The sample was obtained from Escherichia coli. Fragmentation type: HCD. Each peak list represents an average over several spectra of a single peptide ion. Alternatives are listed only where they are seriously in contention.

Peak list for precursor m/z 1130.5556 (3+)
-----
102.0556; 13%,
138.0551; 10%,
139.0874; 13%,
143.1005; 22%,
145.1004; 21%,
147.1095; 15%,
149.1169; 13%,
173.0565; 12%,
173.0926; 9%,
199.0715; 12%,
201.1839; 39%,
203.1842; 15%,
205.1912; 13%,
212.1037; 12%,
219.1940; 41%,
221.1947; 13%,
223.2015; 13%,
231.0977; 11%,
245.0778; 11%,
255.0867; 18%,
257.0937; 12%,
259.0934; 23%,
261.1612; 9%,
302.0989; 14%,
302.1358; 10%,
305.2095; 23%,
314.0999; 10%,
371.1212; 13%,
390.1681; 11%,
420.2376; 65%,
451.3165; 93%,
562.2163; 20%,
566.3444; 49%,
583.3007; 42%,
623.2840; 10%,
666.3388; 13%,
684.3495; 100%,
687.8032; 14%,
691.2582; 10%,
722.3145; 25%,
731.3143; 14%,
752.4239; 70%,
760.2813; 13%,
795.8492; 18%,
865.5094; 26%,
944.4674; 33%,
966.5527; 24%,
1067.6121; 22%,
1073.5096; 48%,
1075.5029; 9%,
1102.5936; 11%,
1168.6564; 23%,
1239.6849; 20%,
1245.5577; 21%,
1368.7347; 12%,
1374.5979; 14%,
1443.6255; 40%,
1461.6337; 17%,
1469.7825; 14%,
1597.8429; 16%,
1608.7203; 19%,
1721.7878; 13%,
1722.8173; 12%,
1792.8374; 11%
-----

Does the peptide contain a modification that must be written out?
Yes. On the peptide: an iTRAQ 8-plex tag on the N-terminus, deamidation on N1 and an iTRAQ 8-plex tag on K25.

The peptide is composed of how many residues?
25 amino acid residues.

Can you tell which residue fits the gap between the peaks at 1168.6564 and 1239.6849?
Here the gap is 71.0285, a match for alanine (A) with its residue mass of 71.0371.

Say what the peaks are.
- y1 +K[iTRAQ8plex], 451.3165
- y2 +D, 566.3444
- y3 +W, 752.4239
- y4 +L, 865.5094
- y5 +T, 966.5527
- y6 +T, 1067.6121
- y7 +T, 1168.6564
- y8 +A, 1239.6849
- y9 +E, 1368.7347
- y10 +T, 1469.7825
- y12 +GA, 1597.8429
- b1 +[iTRAQ8plex]-N[Deamidated], 420.2376
- b2 +Y, 583.3007
- b3 +T, 684.3495
- b5 +PY, 944.4674
- b6 +E, 1073.5096
- b8 +GD, 1245.5577
- b9 +E, 1374.5979
- b10 +S, 1461.6337
- b11 +F, 1608.7203
- b12 +L, 1721.7878
- b13 +A, 1792.8374
- b3-H2O, 666.3388
- b10-H2O, 1443.6255
- int. AT-CO, 145.1004
- int. GD, 173.0565
- int. AT, 173.0926
- int. TE, 231.0977
- int. DE, 245.0778
- int. FL, 261.1612
- int. EGD, 302.0989
- int. ATE, 302.1358
- int. PYE, 390.1681
- int. PYEGD, 562.2163
- int. PYEGDE, 691.2582
- imm(E), 102.0556
- whole tag, 305.2095
- b12 isotope, 1722.8173

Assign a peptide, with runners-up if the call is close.
[iTRAQ8plex]-N[Deamidated]YTPYEGDESFLAGATEATTTLWDK[iTRAQ8plex]
Confidence: 99%

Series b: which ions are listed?
b1, b2, b3, b5, b6, b8, b9, b10, b11, b12 and b13.

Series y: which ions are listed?
y1, y2, y3, y4, y5, y6, y7, y8, y9, y10 and y12.